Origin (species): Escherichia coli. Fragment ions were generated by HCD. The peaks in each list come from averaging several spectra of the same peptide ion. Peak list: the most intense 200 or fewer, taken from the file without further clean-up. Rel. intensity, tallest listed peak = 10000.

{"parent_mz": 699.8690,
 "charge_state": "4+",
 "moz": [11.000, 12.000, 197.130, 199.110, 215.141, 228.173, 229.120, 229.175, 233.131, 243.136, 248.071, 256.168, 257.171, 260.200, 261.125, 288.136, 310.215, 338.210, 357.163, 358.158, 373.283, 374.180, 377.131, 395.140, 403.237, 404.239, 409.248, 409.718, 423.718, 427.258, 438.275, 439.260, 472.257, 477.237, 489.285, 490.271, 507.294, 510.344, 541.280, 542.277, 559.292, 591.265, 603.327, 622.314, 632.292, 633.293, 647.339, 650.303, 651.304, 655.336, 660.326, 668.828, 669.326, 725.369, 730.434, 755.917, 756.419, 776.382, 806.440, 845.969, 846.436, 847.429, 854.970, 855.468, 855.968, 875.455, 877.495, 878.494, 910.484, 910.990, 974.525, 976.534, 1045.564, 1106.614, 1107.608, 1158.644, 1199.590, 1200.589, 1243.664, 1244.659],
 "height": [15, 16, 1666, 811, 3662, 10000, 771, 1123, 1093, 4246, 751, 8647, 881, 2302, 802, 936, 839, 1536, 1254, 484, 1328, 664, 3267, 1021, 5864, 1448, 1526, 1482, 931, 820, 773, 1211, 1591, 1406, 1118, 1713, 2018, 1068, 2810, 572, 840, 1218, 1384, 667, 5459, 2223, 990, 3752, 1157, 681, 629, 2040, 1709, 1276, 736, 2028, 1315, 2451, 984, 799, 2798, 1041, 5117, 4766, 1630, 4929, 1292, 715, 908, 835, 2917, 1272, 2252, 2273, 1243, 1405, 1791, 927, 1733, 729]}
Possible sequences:
1. [+57.0215]-VVFSC[+57.0215]PVLEPTGPLHTQFGYHIIK: 0.99
Modifications: carbamidomethylation on the N-terminus and carbamidomethylation on C5
Calculated monoisotopic mass: 2795.4469 Da
Protein: Peptidyl-prolyl cis-trans isomerase C (ppiC, P0A9L5)
Position in protein: 65-88
Protein's organism: Escherichia coli
Explained peaks:
197.130	internal-PV
199.110	internal-PT
215.141	internal-LE-CO
228.173	a2
229.175	a2 isotope
243.136	internal-LE
248.071	internal-SC[+57.0215]
256.168	b2
257.171	b2 isotope
260.200	y2
310.215	internal-PVL
357.163	internal-C[+57.0215]PV
358.158	internal-GYH
373.283	y3
377.131	internal-FSC[+57.0215]-H2O
395.140	internal-FSC[+57.0215]
403.237	b3
404.239	b3 isotope
439.260	y7++
472.257	b4-H2O
490.271	b4
510.344	y4
603.327	internal-PTGPLH
622.314	a5
632.292	b5-H2O
633.293	b5-H2O isotope
650.303	b5
651.304	b5 isotope
730.434	y6
755.917	y13++
756.419	y13++ isotope
806.440	y14++
845.969	y15-H2O++
846.436	b7
847.429	b7 isotope
854.970	y15++
855.468	y15++ isotope
855.968	y15++ 2nd isotope
877.495	y7
878.494	y7 isotope
910.484	y16-H2O++
910.990	y16-H2O++ isotope
1106.614	y9
1107.608	y9 isotope
1243.664	y10
1244.659	y10 isotope